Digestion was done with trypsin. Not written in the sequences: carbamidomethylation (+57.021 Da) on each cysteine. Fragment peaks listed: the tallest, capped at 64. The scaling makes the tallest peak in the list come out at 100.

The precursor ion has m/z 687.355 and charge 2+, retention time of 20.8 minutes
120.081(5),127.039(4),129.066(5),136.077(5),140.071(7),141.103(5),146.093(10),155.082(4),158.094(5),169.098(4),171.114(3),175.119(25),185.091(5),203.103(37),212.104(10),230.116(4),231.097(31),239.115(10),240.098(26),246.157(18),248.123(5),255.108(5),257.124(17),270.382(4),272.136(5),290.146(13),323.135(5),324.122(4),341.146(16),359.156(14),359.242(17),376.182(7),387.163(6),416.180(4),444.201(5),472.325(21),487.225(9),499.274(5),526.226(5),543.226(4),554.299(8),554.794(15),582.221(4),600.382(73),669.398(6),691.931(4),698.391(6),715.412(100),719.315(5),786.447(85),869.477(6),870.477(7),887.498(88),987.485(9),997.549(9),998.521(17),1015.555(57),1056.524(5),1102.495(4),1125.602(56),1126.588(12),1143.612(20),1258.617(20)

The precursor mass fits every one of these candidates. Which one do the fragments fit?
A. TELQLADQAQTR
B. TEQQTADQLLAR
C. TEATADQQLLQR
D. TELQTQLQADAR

The answer is B, TEQQTADQLLAR.

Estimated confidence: 0.99
Identified fragments: 175.12 -> y1 | 246.16 -> y2 | 359.24 -> y3 | 472.33 -> y4 | 600.38 -> y5 | 715.41 -> y6 | 786.45 -> y7 | 887.50 -> y8 | 1015.56 -> y9 | 1143.61 -> y10 | 231.10 -> b2 | 359.16 -> b3 | 158.09 -> y1-17 | 698.39 -> y6-17 | 870.48 -> y8-17 | 997.55 -> y9-18 | 998.52 -> y9-17 | 499.27 -> y9-18(2+) | 1125.60 -> y10-18 | 1126.59 -> y10-17 | 341.15 -> b3-18 | 203.10 -> a2 | 212.10 -> internal QT-18 | 230.12 -> internal QT | 257.12 -> internal QQ | 416.18 -> internal QTAD